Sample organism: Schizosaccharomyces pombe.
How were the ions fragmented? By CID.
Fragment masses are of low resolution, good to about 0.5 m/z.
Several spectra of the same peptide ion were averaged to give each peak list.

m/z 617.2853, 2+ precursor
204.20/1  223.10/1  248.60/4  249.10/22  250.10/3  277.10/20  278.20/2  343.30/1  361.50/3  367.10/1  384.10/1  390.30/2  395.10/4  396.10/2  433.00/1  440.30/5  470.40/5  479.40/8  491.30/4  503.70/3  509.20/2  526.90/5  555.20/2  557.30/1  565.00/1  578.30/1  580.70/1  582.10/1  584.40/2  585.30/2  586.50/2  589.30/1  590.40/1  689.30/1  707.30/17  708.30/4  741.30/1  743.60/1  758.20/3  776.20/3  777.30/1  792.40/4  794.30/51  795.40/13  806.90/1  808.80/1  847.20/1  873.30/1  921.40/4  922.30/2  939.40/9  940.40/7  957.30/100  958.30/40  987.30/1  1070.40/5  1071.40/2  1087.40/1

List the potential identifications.
YLYSSEENTK (high, 99%)

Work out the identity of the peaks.
m/z 491.30: y4
m/z 707.30: y6 +SE
m/z 794.30: y7 +S
m/z 957.30: y8 +Y
m/z 479.40: y8^2
m/z 277.10: b2 +YL
m/z 440.30: b3 +Y
m/z 776.20: y7-H2O
m/z 939.40: y8-H2O
m/z 249.10: a2
m/z 708.30: y6 isotope
m/z 795.40: y7 isotope
m/z 958.30: y8 isotope

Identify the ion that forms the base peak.
m/z 957.30 = y8; the last 8 residues (YSSEENTK), charge 1+.

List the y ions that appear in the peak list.
y4, y6, y7 and y8.

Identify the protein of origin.
26S proteasome regulatory subunit rpn1 (rpn1, P87048), residues 431 to 440.

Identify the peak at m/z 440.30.
What appears at m/z 440.30 is b3, namely the first 3 residues (YLY), charge 1+.